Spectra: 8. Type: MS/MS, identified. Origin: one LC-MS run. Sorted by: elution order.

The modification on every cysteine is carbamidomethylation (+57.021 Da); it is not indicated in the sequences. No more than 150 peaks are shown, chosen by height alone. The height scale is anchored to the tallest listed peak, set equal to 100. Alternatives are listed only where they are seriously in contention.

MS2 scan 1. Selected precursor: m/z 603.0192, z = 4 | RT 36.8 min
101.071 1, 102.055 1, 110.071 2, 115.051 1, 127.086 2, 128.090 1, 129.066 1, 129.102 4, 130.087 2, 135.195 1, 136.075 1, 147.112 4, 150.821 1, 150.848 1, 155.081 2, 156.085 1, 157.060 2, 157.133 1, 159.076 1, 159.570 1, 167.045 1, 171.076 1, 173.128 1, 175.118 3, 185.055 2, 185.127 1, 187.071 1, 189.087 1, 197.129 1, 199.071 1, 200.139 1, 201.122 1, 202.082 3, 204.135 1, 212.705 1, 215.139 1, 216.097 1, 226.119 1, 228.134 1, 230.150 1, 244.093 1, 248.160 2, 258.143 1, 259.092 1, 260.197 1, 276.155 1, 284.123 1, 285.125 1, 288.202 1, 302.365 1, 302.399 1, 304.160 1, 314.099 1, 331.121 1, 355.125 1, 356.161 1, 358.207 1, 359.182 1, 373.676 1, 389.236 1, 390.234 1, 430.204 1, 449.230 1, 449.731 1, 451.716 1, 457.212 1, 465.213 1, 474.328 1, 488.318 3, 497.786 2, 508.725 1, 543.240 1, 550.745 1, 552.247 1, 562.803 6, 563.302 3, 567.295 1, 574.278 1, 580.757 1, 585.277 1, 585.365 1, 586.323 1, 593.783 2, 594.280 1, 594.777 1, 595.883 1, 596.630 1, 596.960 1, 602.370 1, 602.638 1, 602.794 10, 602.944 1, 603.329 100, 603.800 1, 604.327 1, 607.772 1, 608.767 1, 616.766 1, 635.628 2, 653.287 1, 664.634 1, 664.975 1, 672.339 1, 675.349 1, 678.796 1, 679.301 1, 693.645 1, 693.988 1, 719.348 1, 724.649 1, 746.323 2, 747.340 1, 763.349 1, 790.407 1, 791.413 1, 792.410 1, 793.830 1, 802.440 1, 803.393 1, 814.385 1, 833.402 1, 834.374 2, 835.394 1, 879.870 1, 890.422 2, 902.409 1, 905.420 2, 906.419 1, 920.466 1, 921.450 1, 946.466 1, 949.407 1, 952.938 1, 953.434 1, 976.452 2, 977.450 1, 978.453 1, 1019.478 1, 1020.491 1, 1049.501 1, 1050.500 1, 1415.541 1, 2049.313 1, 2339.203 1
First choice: SNESSPNHSLHNEAADDSQLEK
Match confidence: 99%
Precursor neutral mass: 2408.048 Da
Order taken from the database: S1-N2, P6-L10, H11-E13, D17-Q19
Peak assignments: 147.112 (y1), 276.155 (y2), 389.236 (y3), 719.348 (y6), 834.374 (y7), 905.420 (y8), 976.452 (y9), 678.796 (y12^2), 952.938 (y17^2), 635.628 (y17^3), 664.634 (y18^3), 693.645 (y19^3), 202.082 (b2), 331.121 (b3), 129.102 (y1-H2O), 130.087 (y1-NH3), 258.143 (y2-H2O), 586.323 (y5-H2O), 185.055 (b2-NH3), 314.099 (b3-NH3), 101.071 (immonium Q), 102.055 (immonium E), 110.071 (immonium H), 664.975 (y18^3 isotope), 679.301 (y12^2 isotope), 693.988 (y19^3 isotope), 906.419 (y8 isotope), 953.434 (y17^2 isotope), 977.450 (y9 isotope), 978.453 (y9 2nd isotope)

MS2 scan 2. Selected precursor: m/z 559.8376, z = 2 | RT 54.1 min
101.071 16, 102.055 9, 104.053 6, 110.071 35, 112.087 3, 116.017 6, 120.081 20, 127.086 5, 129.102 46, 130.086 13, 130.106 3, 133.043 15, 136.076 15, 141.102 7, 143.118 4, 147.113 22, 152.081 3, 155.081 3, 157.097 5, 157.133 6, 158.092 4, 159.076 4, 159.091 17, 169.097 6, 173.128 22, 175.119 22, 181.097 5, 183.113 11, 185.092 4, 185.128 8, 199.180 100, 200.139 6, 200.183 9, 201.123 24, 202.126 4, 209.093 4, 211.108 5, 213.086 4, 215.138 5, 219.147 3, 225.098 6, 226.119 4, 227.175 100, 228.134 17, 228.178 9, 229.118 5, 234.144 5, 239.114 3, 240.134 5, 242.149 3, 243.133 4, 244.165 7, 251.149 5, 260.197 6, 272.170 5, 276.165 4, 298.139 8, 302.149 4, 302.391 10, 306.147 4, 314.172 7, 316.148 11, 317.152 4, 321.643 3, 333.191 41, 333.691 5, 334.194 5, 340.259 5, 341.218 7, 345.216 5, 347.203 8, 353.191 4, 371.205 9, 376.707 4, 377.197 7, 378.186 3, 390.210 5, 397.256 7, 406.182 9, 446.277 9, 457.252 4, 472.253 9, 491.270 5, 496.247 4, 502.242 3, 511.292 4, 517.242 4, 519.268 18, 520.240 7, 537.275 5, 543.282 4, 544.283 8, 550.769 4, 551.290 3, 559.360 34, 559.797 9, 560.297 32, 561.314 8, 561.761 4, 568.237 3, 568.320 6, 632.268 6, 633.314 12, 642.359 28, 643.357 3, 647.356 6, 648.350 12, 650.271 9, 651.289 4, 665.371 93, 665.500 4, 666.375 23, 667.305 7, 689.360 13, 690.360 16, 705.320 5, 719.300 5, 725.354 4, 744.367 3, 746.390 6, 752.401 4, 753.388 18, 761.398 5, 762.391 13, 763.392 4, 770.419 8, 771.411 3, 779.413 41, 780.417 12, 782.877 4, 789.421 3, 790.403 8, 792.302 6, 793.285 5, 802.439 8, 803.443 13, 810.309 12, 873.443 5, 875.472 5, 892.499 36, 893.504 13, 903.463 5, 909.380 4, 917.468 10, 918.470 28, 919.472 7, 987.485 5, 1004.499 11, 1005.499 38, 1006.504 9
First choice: ILINPGNHLK
Match confidence: 99%
Precursor neutral mass: 1117.661 Da
Order taken from the database: G6-N7
Peak assignments: 147.113 (y1), 260.197 (y2), 397.256 (y3), 568.320 (y5), 665.371 (y6), 333.191 (y6^2), 779.413 (y7), 390.210 (y7^2), 892.499 (y8), 227.175 (b2), 340.259 (b3), 129.102 (y1-H2O), 130.086 (y1-NH3), 551.290 (y5-NH3), 648.350 (y6-NH3), 762.391 (y7-NH3), 875.472 (y8-NH3), 199.180 (a2), 341.218 (internal LIN), 406.182 (internal PGNH), 519.268 (internal PGNHL), 110.071 (immonium H), 130.106 (y1-H2O isotope), 200.183 (a2 isotope), 228.178 (b2 isotope), 333.691 (y6^2 isotope), 666.375 (y6 isotope), 763.392 (y7-NH3 isotope), 780.417 (y7 isotope), 893.504 (y8 isotope)
Probably co-isolated: ISDLENVATR/2 at m/z 559.30, with 175.119 (y1), 201.123 (b2), 276.165 (y2), 316.148 (b3), 347.203 (y3), 446.277 (y4), 689.360 (y6), 802.439 (y7), 917.468 (y8), 1004.499 (y9)

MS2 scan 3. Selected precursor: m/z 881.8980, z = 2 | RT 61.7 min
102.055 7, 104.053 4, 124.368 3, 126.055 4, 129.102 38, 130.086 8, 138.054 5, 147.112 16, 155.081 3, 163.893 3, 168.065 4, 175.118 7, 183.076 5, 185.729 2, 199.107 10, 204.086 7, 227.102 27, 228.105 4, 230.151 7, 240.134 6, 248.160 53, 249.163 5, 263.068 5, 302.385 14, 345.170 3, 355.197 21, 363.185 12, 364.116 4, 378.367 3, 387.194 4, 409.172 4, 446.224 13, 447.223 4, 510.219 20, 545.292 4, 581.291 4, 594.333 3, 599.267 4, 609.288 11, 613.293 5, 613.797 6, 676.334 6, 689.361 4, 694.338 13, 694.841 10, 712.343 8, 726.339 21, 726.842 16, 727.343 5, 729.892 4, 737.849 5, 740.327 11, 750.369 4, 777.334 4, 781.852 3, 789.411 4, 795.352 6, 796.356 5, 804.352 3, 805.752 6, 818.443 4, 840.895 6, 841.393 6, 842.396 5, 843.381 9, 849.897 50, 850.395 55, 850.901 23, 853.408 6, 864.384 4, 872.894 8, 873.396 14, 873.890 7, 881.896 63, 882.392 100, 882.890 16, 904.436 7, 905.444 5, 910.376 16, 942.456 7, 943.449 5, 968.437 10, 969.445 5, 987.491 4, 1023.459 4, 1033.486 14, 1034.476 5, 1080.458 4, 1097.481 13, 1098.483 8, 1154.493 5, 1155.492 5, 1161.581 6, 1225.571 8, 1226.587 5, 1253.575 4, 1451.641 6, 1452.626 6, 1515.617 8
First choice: [-17.0265]-QAEPEKEDIMVM[+15.9949]DTK
Match confidence: 99%
Precursor neutral mass: 1761.781 Da
Order taken from the database: Q1-A2
Peak assignments: 147.112 (y1), 248.160 (y2), 363.185 (y3), 510.219 (y4), 609.288 (y5), 740.327 (y6), 853.408 (y7), 968.437 (y8), 1097.481 (y9), 1225.571 (y10), 613.293 (y10^2), 726.339 (y12^2), 183.076 (b2), 409.172 (b4), 795.352 (b7), 910.376 (b8), 1023.459 (b9), 1154.493 (b10), 1253.575 (b11), 1515.617 (b13), 129.102 (y1-H2O), 130.086 (y1-NH3), 230.151 (y2-H2O), 345.170 (y3-H2O), 446.224 (y4-CH4SO), 545.292 (y5-CH4SO), 676.334 (y6-CH4SO), 789.411 (y7-CH4SO), 904.436 (y8-CH4SO), 1033.486 (y9-CH4SO), 1080.458 (y9-NH3), 1161.581 (y10-CH4SO), 581.291 (y10-CH4SO^2), 694.338 (y12-CH4SO^2), 781.852 (y13-H2O^2), 777.334 (b7-H2O), 1451.641 (b13-CH4SO), 155.081 (a2), 849.897 (precursor-CH4SO^2), 872.894 (precursor-H2O^2), 881.896 (precursor^2), 199.107 (internal EP-CO), 227.102 (internal EP), 263.068 (internal M[+15.9949]D), 355.197 (internal PEK), 364.116 (internal M[+15.9949]DT), 599.267 (internal PEKED), 712.343 (internal PEKEDI), 102.055 (immonium E), 104.053 (immonium M), 228.105 (internal EP isotope), 249.163 (y2 isotope), 447.223 (y4-CH4SO isotope), 613.797 (y10^2 isotope), 694.841 (y12-CH4SO^2 isotope), 726.842 (y12^2 isotope), 727.343 (y12^2 2nd isotope), 796.356 (b7 isotope), 850.395 (precursor-CH4SO^2 isotope), 850.901 (precursor-CH4SO^2 2nd isotope), 873.396 (precursor-H2O^2 isotope), 873.890 (precursor-H2O^2 2nd isotope), 882.392 (precursor^2 isotope), 882.890 (precursor^2 2nd isotope), 905.444 (y8-CH4SO isotope), 969.445 (y8 isotope), 1034.476 (y9-CH4SO isotope), 1098.483 (y9 isotope), 1155.492 (b10 isotope), 1226.587 (y10 isotope), 1452.626 (b13-CH4SO isotope)

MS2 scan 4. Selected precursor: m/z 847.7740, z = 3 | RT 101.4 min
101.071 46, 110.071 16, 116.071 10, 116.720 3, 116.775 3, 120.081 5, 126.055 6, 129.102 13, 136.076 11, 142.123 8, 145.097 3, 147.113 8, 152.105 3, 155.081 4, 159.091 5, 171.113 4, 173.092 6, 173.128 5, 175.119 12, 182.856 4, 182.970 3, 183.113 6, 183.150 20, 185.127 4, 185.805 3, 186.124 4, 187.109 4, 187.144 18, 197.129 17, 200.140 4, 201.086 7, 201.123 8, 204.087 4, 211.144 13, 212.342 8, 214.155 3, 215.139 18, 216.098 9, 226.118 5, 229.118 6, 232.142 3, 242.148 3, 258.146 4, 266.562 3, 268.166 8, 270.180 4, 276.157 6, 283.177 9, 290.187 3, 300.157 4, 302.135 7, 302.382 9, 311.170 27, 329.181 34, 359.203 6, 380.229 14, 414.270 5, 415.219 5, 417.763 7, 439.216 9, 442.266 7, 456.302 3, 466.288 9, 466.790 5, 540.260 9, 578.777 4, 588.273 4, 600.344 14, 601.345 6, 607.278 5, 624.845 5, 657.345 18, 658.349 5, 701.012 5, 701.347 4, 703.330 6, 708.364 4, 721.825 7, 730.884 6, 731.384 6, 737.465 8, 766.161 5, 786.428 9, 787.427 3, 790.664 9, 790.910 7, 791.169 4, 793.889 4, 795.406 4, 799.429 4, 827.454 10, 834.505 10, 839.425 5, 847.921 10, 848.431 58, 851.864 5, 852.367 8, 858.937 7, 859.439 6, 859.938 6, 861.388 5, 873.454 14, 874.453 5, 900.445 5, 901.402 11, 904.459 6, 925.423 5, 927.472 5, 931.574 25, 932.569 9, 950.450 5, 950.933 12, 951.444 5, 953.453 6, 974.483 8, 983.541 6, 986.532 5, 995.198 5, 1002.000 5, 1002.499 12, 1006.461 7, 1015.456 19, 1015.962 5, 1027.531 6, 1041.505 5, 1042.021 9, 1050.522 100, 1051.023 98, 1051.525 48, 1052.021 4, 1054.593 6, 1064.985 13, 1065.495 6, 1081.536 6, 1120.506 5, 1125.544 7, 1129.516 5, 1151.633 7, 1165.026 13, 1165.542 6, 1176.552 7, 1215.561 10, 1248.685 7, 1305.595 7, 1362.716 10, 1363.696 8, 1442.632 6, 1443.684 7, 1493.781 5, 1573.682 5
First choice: LSQLPPTSSHMGGPPAGVGLPWAQR
Match confidence: 99%
Source protein: IQ motif and SEC7 domain-containing protein 2 (Iqsec2, Q5DU25)
Position in protein: 261-285
Precursor neutral mass: 2540.300 Da
Order taken from the database: L1-S2, P6-H10, P15-A16, G17-V18, G19-L20, P21-Q24
Peak assignments: 175.119 (y1), 657.345 (y5), 827.454 (y7), 983.541 (y9), 1151.633 (y11), 1248.685 (y12), 624.845 (y12^2), 1362.716 (y14), 1493.781 (y15), 1002.000 (y20^2), 1050.522 (y21^2), 201.123 (b2), 329.181 (b3), 442.266 (b4), 1042.021 (y21-NH3^2), 183.113 (b2-H2O), 311.170 (b3-H2O), 173.128 (a2), 414.270 (a4), 226.118 (internal PAG), 268.166 (internal GLP), 270.180 (internal VGL), 607.278 (internal PPTSSH), 101.071 (immonium Q), 110.071 (immonium H), 159.091 (immonium W), 658.349 (y5 isotope), 1051.023 (y21^2 isotope), 1051.525 (y21^2 2nd isotope), 1052.021 (y21^2 3rd isotope)
Probably co-isolated: ITAEVEVVEMHESDISAYTYEK/3 at m/z 848.40, with 147.113 (y1), 215.139 (b2), 276.157 (y2), 415.219 (b4), 439.216 (y3), 540.260 (y4), 703.330 (y5), 861.388 (y7), 974.483 (y8), 1176.552 (y10), 1305.595 (y11), 1442.632 (y12), 1573.682 (y13)

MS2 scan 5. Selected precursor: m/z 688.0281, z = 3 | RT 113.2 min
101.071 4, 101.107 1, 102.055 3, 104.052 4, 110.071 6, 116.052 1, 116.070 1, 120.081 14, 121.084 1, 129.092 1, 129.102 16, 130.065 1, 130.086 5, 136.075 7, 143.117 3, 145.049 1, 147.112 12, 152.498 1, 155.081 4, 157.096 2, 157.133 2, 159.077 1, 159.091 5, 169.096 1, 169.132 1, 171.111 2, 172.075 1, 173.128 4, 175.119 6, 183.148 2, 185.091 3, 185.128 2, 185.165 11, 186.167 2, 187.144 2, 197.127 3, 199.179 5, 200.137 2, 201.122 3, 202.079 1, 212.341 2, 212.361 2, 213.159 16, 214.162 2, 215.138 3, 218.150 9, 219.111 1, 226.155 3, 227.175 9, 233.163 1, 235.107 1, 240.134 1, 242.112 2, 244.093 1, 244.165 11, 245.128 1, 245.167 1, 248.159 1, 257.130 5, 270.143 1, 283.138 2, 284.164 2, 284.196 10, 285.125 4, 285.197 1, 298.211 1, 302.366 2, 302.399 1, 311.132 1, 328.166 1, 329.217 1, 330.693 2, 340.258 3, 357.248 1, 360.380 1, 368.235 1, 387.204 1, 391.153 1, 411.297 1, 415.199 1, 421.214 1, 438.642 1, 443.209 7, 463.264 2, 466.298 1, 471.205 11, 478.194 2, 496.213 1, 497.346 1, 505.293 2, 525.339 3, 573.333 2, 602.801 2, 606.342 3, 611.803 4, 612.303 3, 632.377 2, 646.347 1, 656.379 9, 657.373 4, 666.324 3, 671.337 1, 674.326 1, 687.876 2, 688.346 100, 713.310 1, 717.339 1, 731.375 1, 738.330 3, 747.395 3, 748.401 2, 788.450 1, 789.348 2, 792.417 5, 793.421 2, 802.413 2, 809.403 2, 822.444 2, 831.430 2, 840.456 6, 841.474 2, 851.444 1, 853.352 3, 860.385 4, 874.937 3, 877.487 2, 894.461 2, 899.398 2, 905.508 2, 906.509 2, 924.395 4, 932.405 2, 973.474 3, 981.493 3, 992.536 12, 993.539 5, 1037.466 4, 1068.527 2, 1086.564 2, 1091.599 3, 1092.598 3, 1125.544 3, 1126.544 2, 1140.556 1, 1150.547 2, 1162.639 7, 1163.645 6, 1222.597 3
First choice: KLSPVMPSPGSSFDQFLPK
Match confidence: 99%
Precursor neutral mass: 2061.062 Da
Order taken from the database: K1-S3, P4-V5, P7-S8, Q15-F16
Peak assignments: 147.112 (y1), 244.165 (y2), 357.248 (y3), 632.377 (y5), 747.395 (y6), 894.461 (y7), 981.493 (y8), 1068.527 (y9), 1125.544 (y10), 1222.597 (y11), 611.803 (y11^2), 329.217 (b3), 525.339 (b5), 656.379 (b6), 840.456 (b8), 129.102 (y1-H2O), 130.086 (y1-NH3), 226.155 (y2-H2O), 602.801 (y11-H2O^2), 822.444 (b8-H2O), 101.107 (a1), 497.346 (a5), 242.112 (internal SPG), 328.166 (internal PVM), 391.153 (internal FDQ), 415.199 (internal SPVM), 478.194 (internal SFDQ), 101.071 (immonium Q), 104.052 (immonium M), 120.081 (immonium F), 121.084 (immonium F isotope), 245.167 (y2 isotope), 612.303 (y11^2 isotope), 657.373 (b6 isotope), 748.401 (y6 isotope), 841.474 (b8 isotope), 1126.544 (y10 isotope)
Probably co-isolated: VLAVSLWTGSITK/2 at m/z 687.90, with 213.159 (b2), 248.159 (y2), 284.196 (b3), 505.293 (y5), 606.342 (y6), 792.417 (y7), 905.508 (y8), 992.536 (y9), 1091.599 (y10), 1162.639 (y11)

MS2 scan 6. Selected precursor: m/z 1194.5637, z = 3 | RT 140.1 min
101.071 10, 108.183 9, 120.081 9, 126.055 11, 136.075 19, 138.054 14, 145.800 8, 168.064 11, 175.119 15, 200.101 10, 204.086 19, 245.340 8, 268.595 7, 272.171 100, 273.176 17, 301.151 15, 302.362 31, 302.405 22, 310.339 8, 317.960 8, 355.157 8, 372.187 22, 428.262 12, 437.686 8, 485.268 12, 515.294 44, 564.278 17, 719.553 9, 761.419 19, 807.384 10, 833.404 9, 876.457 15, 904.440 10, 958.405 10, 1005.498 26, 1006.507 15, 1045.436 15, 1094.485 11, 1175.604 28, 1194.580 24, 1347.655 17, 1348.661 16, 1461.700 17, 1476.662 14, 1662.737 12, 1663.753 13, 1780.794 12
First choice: TAQAIFDDSYLGYSVAVGDFNGDGIEDFVSGVPR
Match confidence: 90%
Precursor neutral mass: 3580.669 Da
Order taken from the database: T1-Q3, F6-V17, G18-F20, G22-D23, G24-I25, D27-V29, G31-V32
Peak assignments: 175.119 (y1), 272.171 (y2), 428.262 (y4), 515.294 (y5), 876.457 (y8), 1005.498 (y9), 1175.604 (y11), 1347.655 (y13), 1461.700 (y14), 1780.794 (y17), 301.151 (b3), 372.187 (b4), 485.268 (b5), 355.157 (b4-NH3), 1094.485 (b10-H2O), 200.101 (internal AQ), 101.071 (immonium Q), 120.081 (immonium F), 136.075 (immonium Y), 273.176 (y2 isotope), 1006.507 (y9 isotope), 1348.661 (y13 isotope)
Probably co-isolated: ALSLGGQVWGNFLSCFSPEYR/2 at m/z 1194.58, with 564.278 (y4), 958.405 (y7), 1045.436 (y8), 1476.662 (y12), 1662.737 (y13)

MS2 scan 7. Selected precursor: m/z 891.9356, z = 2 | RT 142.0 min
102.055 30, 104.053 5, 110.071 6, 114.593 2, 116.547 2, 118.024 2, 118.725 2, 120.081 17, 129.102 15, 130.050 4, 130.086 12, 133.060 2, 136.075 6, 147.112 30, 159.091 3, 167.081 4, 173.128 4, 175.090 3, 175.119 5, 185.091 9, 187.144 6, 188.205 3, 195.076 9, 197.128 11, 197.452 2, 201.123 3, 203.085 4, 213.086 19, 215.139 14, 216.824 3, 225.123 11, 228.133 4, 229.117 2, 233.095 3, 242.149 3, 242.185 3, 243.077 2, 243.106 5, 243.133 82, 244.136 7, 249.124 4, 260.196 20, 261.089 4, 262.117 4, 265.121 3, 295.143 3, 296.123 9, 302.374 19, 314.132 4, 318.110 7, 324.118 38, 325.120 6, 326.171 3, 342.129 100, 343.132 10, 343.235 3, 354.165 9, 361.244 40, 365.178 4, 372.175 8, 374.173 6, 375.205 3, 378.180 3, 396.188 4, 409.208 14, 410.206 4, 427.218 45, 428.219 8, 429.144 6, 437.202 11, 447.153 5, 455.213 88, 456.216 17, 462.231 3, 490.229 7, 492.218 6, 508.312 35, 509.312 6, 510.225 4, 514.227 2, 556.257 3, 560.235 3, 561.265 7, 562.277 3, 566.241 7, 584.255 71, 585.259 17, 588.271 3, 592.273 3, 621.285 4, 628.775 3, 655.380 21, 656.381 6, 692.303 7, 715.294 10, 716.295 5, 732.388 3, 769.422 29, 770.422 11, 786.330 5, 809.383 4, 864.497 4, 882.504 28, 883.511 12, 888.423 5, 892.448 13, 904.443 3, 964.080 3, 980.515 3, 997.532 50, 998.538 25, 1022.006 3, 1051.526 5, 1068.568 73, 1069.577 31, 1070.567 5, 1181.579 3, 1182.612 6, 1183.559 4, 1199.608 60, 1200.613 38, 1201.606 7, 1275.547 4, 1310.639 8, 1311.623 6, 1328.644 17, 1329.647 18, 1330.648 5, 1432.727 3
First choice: [-17.0265]-QTELEMADLNFFTLK
Match confidence: 99%
Precursor neutral mass: 1781.857 Da
Order taken from the database: Q1-T2
Peak assignments: 147.112 (y1), 260.196 (y2), 361.244 (y3), 508.312 (y4), 655.380 (y5), 769.422 (y6), 882.504 (y7), 997.532 (y8), 1068.568 (y9), 1199.608 (y10), 1328.644 (y11), 213.086 (b2), 342.129 (b3), 455.213 (b4), 584.255 (b5), 715.294 (b6), 786.330 (b7), 1275.547 (b11), 129.102 (y1-H2O), 130.086 (y1-NH3), 242.185 (y2-H2O), 343.235 (y3-H2O), 864.497 (y7-H2O), 980.515 (y8-NH3), 1310.639 (y11-H2O), 1311.623 (y11-NH3), 195.076 (b2-H2O), 324.118 (b3-H2O), 437.202 (b4-H2O), 566.241 (b5-H2O), 185.091 (a2), 314.132 (a3), 427.218 (a4), 556.257 (a5), 175.090 (internal MA-CO), 187.144 (internal TL-CO), 197.128 (internal TL-H2O), 201.123 (internal DL-CO), 203.085 (internal MA), 215.139 (internal TL), 225.123 (internal EL-H2O), 228.133 (internal LN), 229.117 (internal DL), 233.095 (internal EM-CO), 243.077 (internal EM-H2O), 243.133 (internal EL), 249.124 (internal FT), 261.089 (internal EM), 262.117 (internal NF), 295.143 (internal FF), 318.110 (internal MAD), 354.165 (internal ELE-H2O), 372.175 (internal ELE), 374.173 (internal LEM), 375.205 (internal LNF), 378.180 (internal FFT-H2O), 396.188 (internal FFT), 447.153 (internal EMAD), 490.229 (internal DLNF), 510.225 (internal NFFT), 102.055 (immonium E), 104.053 (immonium M), 120.081 (immonium F), 244.136 (internal EL isotope), 325.120 (b3-H2O isotope), 343.132 (b3 isotope), 428.219 (a4 isotope), 456.216 (b4 isotope), 509.312 (y4 isotope), 585.259 (b5 isotope), 656.381 (y5 isotope), 716.295 (b6 isotope), 770.422 (y6 isotope), 883.511 (y7 isotope), 998.538 (y8 isotope), 1069.577 (y9 isotope), 1070.567 (y9 2nd isotope), 1200.613 (y10 isotope), 1201.606 (y10 2nd isotope), 1329.647 (y11 isotope), 1330.648 (y11 2nd isotope)

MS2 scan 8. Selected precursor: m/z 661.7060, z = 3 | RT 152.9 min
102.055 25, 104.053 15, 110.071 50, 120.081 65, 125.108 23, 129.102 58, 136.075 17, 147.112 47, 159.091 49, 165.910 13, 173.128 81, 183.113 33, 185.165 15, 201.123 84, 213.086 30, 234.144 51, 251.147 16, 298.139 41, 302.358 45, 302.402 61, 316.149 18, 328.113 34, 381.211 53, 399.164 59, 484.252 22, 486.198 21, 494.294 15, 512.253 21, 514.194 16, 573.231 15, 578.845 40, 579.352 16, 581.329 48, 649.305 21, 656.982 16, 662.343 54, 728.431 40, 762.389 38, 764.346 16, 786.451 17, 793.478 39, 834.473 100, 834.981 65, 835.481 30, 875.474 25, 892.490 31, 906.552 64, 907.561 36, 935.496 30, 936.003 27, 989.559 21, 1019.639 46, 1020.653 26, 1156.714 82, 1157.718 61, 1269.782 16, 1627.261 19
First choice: LSDPDWIHLILVSIFSK
Match confidence: 99%
Precursor neutral mass: 1982.096 Da
Order taken from the database: P4-D5, L11-V12
Peak assignments: 147.112 (y1), 234.144 (y2), 381.211 (y3), 494.294 (y4), 581.329 (y5), 793.478 (y7), 906.552 (y8), 1019.639 (y9), 1156.714 (y10), 578.845 (y10^2), 1269.782 (y11), 728.431 (y12^2), 834.473 (y14^2), 935.496 (y16^2), 201.123 (b2), 316.149 (b3), 875.474 (b15^2), 129.102 (y1-H2O), 183.113 (b2-H2O), 298.139 (b3-H2O), 173.128 (a2), 213.086 (internal DP), 251.147 (internal IH), 328.113 (internal DPD), 399.164 (internal PDW), 512.253 (internal PDWI), 514.194 (internal DPDW), 649.305 (internal PDWIH), 762.389 (internal PDWIHL), 110.071 (immonium H), 120.081 (immonium F), 159.091 (immonium W), 579.352 (y10^2 isotope), 834.981 (y14^2 isotope), 835.481 (y14^2 2nd isotope), 907.561 (y8 isotope), 936.003 (y16^2 isotope), 1020.653 (y9 isotope), 1157.718 (y10 isotope)

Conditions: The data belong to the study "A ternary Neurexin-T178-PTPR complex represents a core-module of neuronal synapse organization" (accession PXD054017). The study covers Mus musculus and Rattus norvegicus. Sample details: material: brain membrane fraction; treatment: none (input membranes); method: Q Exactive HF-X, HCD top25. Digested with trypsin. Fragmentation: HCD.